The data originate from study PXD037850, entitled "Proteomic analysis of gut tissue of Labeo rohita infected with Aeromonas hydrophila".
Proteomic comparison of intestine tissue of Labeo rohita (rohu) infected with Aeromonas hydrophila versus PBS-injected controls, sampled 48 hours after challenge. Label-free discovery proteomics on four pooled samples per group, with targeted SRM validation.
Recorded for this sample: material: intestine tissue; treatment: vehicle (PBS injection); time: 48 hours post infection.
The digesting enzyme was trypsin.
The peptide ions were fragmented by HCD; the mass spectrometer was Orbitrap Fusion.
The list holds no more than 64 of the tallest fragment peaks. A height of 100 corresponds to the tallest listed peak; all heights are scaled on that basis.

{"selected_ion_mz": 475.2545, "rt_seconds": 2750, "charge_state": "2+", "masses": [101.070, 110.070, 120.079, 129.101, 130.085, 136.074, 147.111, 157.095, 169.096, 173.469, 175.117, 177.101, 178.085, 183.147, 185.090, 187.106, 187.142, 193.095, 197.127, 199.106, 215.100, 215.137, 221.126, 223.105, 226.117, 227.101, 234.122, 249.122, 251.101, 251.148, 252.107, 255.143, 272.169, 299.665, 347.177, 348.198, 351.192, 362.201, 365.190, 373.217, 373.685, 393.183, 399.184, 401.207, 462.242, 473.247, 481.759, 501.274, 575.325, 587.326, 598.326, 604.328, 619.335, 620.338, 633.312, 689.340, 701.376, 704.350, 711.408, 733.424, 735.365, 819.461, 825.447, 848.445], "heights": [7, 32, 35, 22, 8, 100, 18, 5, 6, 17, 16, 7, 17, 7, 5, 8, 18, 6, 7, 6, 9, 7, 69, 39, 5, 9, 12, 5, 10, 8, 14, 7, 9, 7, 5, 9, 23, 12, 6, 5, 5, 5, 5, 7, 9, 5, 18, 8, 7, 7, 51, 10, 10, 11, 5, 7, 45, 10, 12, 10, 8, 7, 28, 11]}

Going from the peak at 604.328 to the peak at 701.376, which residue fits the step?
Taking the difference yields 97.048, in agreement with proline (P), residue mass 97.053.

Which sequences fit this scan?
TFPELSQK
Posterior probability: 0.95

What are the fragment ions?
[(101.07, "imm. Q"), (120.08, "imm. F"), (129.10, "y1-H2O"), (130.09, "y1-NH3"), (147.11, "y1"), (221.13, "a2"), (249.12, "b2"), (351.19, "y6^2"), (362.20, "y3"), (604.33, "y5"), (701.38, "y6"), (848.45, "y7")]
Likely co-fragmented peptide: YSPLHNLPQTPR [z=3] - y1 175.12, b2 251.10, y2 272.17, y3 373.22, y4 501.27, y5 598.33, y6 711.41, y7 825.45